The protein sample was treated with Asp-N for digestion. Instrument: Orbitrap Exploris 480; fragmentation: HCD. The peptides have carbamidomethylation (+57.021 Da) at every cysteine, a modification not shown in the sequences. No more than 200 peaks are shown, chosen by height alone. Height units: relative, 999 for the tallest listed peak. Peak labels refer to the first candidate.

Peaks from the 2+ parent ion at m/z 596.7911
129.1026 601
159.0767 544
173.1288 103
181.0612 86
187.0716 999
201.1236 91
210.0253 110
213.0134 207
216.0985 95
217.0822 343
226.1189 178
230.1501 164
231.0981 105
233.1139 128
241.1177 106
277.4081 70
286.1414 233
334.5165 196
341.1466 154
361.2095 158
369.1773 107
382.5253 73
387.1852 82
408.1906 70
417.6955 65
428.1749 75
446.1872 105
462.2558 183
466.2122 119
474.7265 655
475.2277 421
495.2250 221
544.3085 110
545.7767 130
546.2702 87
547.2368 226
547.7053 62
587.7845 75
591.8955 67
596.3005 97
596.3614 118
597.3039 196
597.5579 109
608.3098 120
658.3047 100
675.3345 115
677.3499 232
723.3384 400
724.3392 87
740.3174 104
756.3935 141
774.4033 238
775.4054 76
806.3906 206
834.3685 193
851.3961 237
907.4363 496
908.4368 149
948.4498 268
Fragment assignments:
- 233.1139: y2 +VD
- 361.2095: y3 +K
- 462.2558: y4 +T
- 677.3499: y6 +TN
- 806.3906: y7 +E
- 907.4363: y8 +T
- 187.0716: b2 +DA
- 286.1414: b3 +V
- 387.1852: b4 +T
- 369.1773: b4-H2O
- 159.0767: a2
- 587.7845: precursor-H2O(2+)
- 446.1872: int. TETN
- 908.4368: y8 13C
Best match: DAVTETNTKVD (0.99)
Molecular formula: C48H81N13O22
Calculated monoisotopic mass: 1191.5619 Da
Precursor mass error: +4.8 ppm
Intensity explained: 33%
Backbone bonds with an ion: 7 of 10
Peptide ends: one end was not made by the enzyme
Order taken from the database: D1-A2, T6-N7, V10-D11